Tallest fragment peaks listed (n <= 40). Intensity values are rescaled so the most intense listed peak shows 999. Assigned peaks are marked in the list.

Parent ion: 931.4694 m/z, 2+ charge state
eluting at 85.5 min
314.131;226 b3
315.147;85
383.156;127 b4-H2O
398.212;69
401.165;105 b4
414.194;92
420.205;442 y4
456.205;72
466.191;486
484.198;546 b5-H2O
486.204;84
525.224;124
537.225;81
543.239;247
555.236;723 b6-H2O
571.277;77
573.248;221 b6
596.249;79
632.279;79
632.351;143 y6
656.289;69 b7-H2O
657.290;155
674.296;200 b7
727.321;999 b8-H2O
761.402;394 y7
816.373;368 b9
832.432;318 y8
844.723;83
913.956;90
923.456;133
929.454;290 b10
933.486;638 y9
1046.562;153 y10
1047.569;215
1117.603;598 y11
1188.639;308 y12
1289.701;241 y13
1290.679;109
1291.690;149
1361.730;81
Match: (ac)-AAESTATAAITAELVSADK
Estimated confidence: near certain, 99%
Elemental formula: C78H132N20O32
Monoisotopic mass: 1860.9317 Da
Bonds covered: 11 of 18
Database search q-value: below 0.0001
Order not fixed by the main ion series: A1-E3, T5-A6, L14-V15, S16-K19

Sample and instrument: The biological source of the sample is Bos taurus. Sample details: material: pool of 4 embryos; time: 4-6 cell stage. The digest was prepared with trypsin. Instrument | timsTOF.